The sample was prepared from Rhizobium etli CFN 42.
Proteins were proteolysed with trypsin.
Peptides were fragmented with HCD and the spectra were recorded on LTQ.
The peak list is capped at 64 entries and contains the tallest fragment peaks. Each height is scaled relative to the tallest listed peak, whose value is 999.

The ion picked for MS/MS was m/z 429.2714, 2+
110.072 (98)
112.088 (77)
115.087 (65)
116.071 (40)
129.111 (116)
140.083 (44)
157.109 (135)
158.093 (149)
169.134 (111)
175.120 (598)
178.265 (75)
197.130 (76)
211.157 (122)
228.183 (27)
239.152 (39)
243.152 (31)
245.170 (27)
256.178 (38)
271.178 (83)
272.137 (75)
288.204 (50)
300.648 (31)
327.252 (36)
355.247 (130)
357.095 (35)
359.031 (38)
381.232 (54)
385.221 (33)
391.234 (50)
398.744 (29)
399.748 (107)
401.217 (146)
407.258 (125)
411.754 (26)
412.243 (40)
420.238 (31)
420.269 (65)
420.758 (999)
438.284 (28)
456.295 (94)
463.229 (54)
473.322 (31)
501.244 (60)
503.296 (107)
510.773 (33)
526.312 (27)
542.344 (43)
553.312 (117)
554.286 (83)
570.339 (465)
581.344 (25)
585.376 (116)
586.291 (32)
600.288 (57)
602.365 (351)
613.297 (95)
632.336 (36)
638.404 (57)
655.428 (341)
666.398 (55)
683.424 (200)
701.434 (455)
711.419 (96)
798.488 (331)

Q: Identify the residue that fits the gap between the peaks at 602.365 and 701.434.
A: The distance between the peaks is 99.069, which fits the residue mass of valine (V), 99.068.

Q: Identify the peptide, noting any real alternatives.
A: RVVTNLR 99%

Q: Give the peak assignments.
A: {"112.088": "imm. R-NH3", "157.109": "y1-H2O", "158.093": "y1-NH3", "175.120": "y1", "228.183": "a2", "239.152": "b2-NH3", "256.178": "b2", "271.178": "y2-NH3", "288.204": "y2", "327.252": "a3", "355.247": "b3", "385.221": "y3-NH3", "420.269": "precursor-H2O++", "420.758": "precursor-NH3++", "438.284": "b4-H2O", "456.295": "b4", "503.296": "y4", "542.344": "a5", "553.312": "b5-NH3", "570.339": "b5", "602.365": "y5", "655.428": "a6", "666.398": "b6-NH3", "683.424": "b6", "701.434": "y6"}

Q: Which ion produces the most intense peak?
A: The ion at m/z 420.758 is precursor-NH3++, corresponding to the whole peptide after loss of ammonia.

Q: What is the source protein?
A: Probable outer membrane lipoprotein (RHE_PF00471, Q2JYH5), residues 166 to 172.